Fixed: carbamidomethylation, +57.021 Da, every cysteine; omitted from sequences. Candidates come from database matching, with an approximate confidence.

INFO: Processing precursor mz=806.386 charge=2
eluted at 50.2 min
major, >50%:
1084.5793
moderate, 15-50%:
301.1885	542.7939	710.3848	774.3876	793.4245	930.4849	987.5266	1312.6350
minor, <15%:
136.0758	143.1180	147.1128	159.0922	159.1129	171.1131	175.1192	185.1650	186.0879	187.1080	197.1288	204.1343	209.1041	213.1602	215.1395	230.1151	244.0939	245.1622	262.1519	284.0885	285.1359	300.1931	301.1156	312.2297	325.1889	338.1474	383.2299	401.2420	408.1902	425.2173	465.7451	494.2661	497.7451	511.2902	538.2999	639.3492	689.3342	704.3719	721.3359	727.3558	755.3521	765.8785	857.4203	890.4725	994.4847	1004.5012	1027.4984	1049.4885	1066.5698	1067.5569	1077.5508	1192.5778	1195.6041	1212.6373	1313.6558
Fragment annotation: 136.0758: imm Y, 143.1180: a2+, 171.1131: b2+, 175.1192: y1+, 262.1519: y2+, 408.1902: y3-NH3+, 425.2173: y3+, 465.7451: y8-CH4SO++, 497.7451: y8++, 538.2999: y4+, 639.3492: y5+, 689.3342: y12-CH4SO++, 710.3848: y6+, 721.3359: y12++, 727.3558: a7+, 755.3521: b7+, 774.3876: parent-CH4SO++, 793.4245: y7-CH4SO+, 857.4203: y7+, 930.4849: y8-CH4SO+, 994.4847: y8+, 1077.5508: y9-CH4SO+, 1192.5778: y10-CH4SO+
First choice: GLGQDFHM[+15.9949]ATLYSR
Certainty: 0.99
Other contenders: none
Modified residues: oxidation on M8; Monoisotopic mass: 1610.7511 Da; Share of listed intensity explained: 36%; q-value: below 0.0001; From protein: Prostaglandin-H2 D-isomerase (PTGDS, A0A6J2EY39); Residues: 138-151; Protein's organism: Zalophus californianus; Observed mass: 1610.757 Da

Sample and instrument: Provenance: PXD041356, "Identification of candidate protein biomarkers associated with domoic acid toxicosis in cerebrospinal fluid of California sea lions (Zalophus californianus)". Source species: Zalophus californianus. The sample: material: cerebrospinal fluid; setting: stranded animals in rehabilitation, collected post-mortem. The peptides come from proteins digested with trypsin. The mass spectrometer was Orbitrap Fusion Lumos.